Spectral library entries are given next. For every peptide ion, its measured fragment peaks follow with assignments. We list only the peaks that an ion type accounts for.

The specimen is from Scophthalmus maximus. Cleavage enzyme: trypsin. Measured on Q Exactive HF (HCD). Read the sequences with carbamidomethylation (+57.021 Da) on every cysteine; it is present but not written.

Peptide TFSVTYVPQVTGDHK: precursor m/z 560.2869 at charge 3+
productMz: 110.071 ab: 36 label: imm H
productMz: 120.081 ab: 142 label: imm F
productMz: 129.102 ab: 50 label: y1-18
productMz: 136.076 ab: 158 label: imm Y
productMz: 147.113 ab: 73 label: y1
productMz: 159.113 ab: 110 label: int(SV-28)
productMz: 187.107 ab: 63 label: int(SV)
productMz: 221.129 ab: 966 label: a2
productMz: 226.119 ab: 127 label: int(PQ)
productMz: 237.123 ab: 99 label: int(TY-28)
productMz: 249.124 ab: 214 label: b2
productMz: 265.118 ab: 199 label: int(TY)
productMz: 266.161 ab: 38 label: y2-18
productMz: 270.146 ab: 64 label: int(SVT-18)
productMz: 284.172 ab: 124 label: y2
productMz: 288.156 ab: 101 label: int(SVT)
productMz: 325.187 ab: 41 label: int(VPQ)
productMz: 336.155 ab: 49 label: b3
productMz: 346.175 ab: 60 label: int(VTY-18)
productMz: 364.186 ab: 63 label: int(VTY)
productMz: 417.211 ab: 36 label: b4-18
productMz: 432.227 ab: 67 label: y8-18(2+)
productMz: 441.227 ab: 438 label: y8(2+)
productMz: 451.218 ab: 67 label: int(SVTY)
productMz: 456.220 ab: 44 label: y4
productMz: 490.765 ab: 52 label: y9(2+)
productMz: 518.259 ab: 46 label: b5-18
productMz: 557.270 ab: 145 label: y5
productMz: 598.283 ab: 127 label: int(PQVTGD)
productMz: 638.323 ab: 45 label: y6-18
productMz: 656.337 ab: 154 label: y6
productMz: 681.323 ab: 73 label: b6-18
productMz: 767.374 ab: 37 label: y7-17
productMz: 780.395 ab: 45 label: b7-18
productMz: 784.395 ab: 79 label: y7
productMz: 863.436 ab: 82 label: y8-18
productMz: 881.448 ab: 1000 label: y8
productMz: 980.515 ab: 121 label: y9
productMz: 1244.624 ab: 62 label: y11
Confidence: almost certain

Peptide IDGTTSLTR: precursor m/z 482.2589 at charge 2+
productMz: 131.082 ab: 25 label: int(GT-28)
productMz: 159.077 ab: 76 label: int(GT)
productMz: 161.092 ab: 75 label: int(TS-28)
productMz: 175.119 ab: 103 label: y1
productMz: 187.144 ab: 23 label: int(LT-28)
productMz: 189.087 ab: 53 label: int(TS)
productMz: 201.123 ab: 276 label: a2
productMz: 215.140 ab: 34 label: int(LT)
productMz: 229.118 ab: 303 label: b2
productMz: 276.166 ab: 31 label: y2
productMz: 286.140 ab: 55 label: b3
productMz: 359.202 ab: 46 label: y7-18(2+)
productMz: 369.178 ab: 22 label: b4-18
productMz: 389.250 ab: 42 label: y3
productMz: 473.249 ab: 35 label: prec-18(2+)
productMz: 476.284 ab: 140 label: y4
productMz: 577.330 ab: 343 label: y5
productMz: 678.374 ab: 111 label: y6
productMz: 717.393 ab: 54 label: y7-18
productMz: 718.379 ab: 29 label: y7-17
productMz: 735.402 ab: 897 label: y7
productMz: 832.416 ab: 180 label: y8-18
productMz: 850.426 ab: 1000 label: y8
Confidence: almost certain

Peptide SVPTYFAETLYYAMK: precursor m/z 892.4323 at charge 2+
productMz: 120.081 ab: 372 label: imm F
productMz: 129.102 ab: 292 label: y1-18
productMz: 130.087 ab: 64 label: y1-17
productMz: 136.076 ab: 582 label: imm Y
productMz: 147.113 ab: 252 label: y1
productMz: 159.113 ab: 523 label: a2
productMz: 171.113 ab: 449 label: int(PT-28)
productMz: 181.097 ab: 370 label: int(PT-18)
productMz: 187.108 ab: 209 label: b2
productMz: 199.108 ab: 640 label: int(PT)
productMz: 215.139 ab: 58 label: int(TL)
productMz: 278.154 ab: 133 label: y2
productMz: 283.145 ab: 82 label: int(YF-28)
productMz: 311.138 ab: 68 label: int(YF)
productMz: 344.160 ab: 450 label: int(PTY-18)
productMz: 349.191 ab: 229 label: y3
productMz: 362.172 ab: 345 label: int(PTY)
productMz: 509.238 ab: 177 label: int(PTYF)
productMz: 512.255 ab: 300 label: y4
productMz: 580.275 ab: 99 label: int(PTYFA)
productMz: 675.317 ab: 262 label: y5
productMz: 709.323 ab: 100 label: int(PTYFAE)
productMz: 788.398 ab: 197 label: y6
productMz: 790.384 ab: 131 label: y13-18(2+)
productMz: 799.385 ab: 1000 label: y13(2+)
productMz: 889.448 ab: 382 label: y7
productMz: 1018.495 ab: 513 label: y8
productMz: 1071.528 ab: 67 label: y9-18
productMz: 1089.530 ab: 956 label: y9
productMz: 1091.550 ab: 80 label: b10-18
productMz: 1236.601 ab: 949 label: y10
productMz: 1399.662 ab: 714 label: y11
productMz: 1500.703 ab: 320 label: y12
productMz: 1597.760 ab: 261 label: y13
Confidence: almost certain

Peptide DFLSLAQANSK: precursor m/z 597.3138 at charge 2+
productMz: 120.081 ab: 1000 label: imm F
productMz: 129.102 ab: 380 label: y1-18
productMz: 147.113 ab: 236 label: y1
productMz: 173.129 ab: 133 label: int(LS-28)
productMz: 201.123 ab: 195 label: int(LS)
productMz: 235.108 ab: 938 label: a2
productMz: 263.103 ab: 690 label: b2
productMz: 348.189 ab: 119 label: y3
productMz: 376.187 ab: 154 label: b3
productMz: 419.230 ab: 191 label: y4
productMz: 445.211 ab: 150 label: b4-18
productMz: 547.285 ab: 201 label: y5
productMz: 588.807 ab: 89 label: prec-17(2+)
productMz: 618.319 ab: 559 label: y6
productMz: 731.402 ab: 354 label: y7
productMz: 818.438 ab: 908 label: y8
productMz: 931.514 ab: 267 label: y9
Confidence: almost certain

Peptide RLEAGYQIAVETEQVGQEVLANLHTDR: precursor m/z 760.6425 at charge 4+
productMz: 110.071 ab: 100 label: imm H
productMz: 129.065 ab: 98 label: int(AG)
productMz: 136.076 ab: 528 label: imm Y
productMz: 175.120 ab: 260 label: y1
productMz: 201.124 ab: 99 label: int(VE-28)
productMz: 217.082 ab: 108 label: int(TD)
productMz: 229.119 ab: 114 label: int(VE)
productMz: 300.157 ab: 89 label: int(AVE)
productMz: 345.684 ab: 143 label: b6(2+)
productMz: 359.154 ab: 98 label: int(TEQ)
productMz: 391.193 ab: 114 label: y3
productMz: 409.710 ab: 350 label: b7(2+)
productMz: 466.252 ab: 440 label: b8(2+)
productMz: 501.774 ab: 468 label: b9(2+)
productMz: 527.293 ab: 216 label: b5
productMz: 528.260 ab: 133 label: y4
productMz: 641.341 ab: 135 label: y5
productMz: 676.855 ab: 338 label: y12(2+)
productMz: 690.357 ab: 298 label: b6
productMz: 726.383 ab: 249 label: y13(2+)
productMz: 755.374 ab: 268 label: y6
productMz: 781.413 ab: 135 label: y14-18(2+)
productMz: 781.916 ab: 156 label: y14-18(2+) M+1
productMz: 790.411 ab: 203 label: y14(2+)
productMz: 818.417 ab: 1000 label: b7
productMz: 826.416 ab: 335 label: y7
productMz: 854.941 ab: 90 label: y15(2+)
productMz: 855.440 ab: 173 label: y15(2+) M+1
productMz: 905.466 ab: 312 label: y16(2+)
productMz: 931.500 ab: 356 label: b8
productMz: 939.502 ab: 371 label: y8
productMz: 960.975 ab: 122 label: y17-18(2+)
productMz: 961.484 ab: 300 label: y17-17(2+)
productMz: 969.979 ab: 306 label: y17(2+)
productMz: 1002.539 ab: 572 label: b9
productMz: 1011.014 ab: 129 label: y18-17(2+)
productMz: 1019.514 ab: 227 label: y18(2+)
productMz: 1038.561 ab: 184 label: y9
productMz: 1055.037 ab: 201 label: y19(2+)
productMz: 1101.604 ab: 152 label: b10
productMz: 1167.615 ab: 173 label: y10
productMz: 1230.665 ab: 94 label: b11
productMz: 1352.683 ab: 310 label: y12
productMz: 1451.759 ab: 113 label: y13
Confidence: almost certain

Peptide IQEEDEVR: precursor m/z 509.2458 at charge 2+
productMz: 158.093 ab: 152 label: y1-17
productMz: 175.119 ab: 858 label: y1
productMz: 214.156 ab: 193 label: a2
productMz: 225.124 ab: 414 label: b2-17
productMz: 242.150 ab: 867 label: b2
productMz: 274.187 ab: 334 label: y2
productMz: 403.229 ab: 266 label: y3
productMz: 500.735 ab: 263 label: prec-17(2+)
productMz: 501.224 ab: 540 label: y4-17
productMz: 518.262 ab: 260 label: y4
productMz: 647.297 ab: 294 label: y5
productMz: 776.339 ab: 1000 label: y6
productMz: 887.381 ab: 349 label: y7-17
productMz: 904.400 ab: 208 label: y7
Confidence: almost certain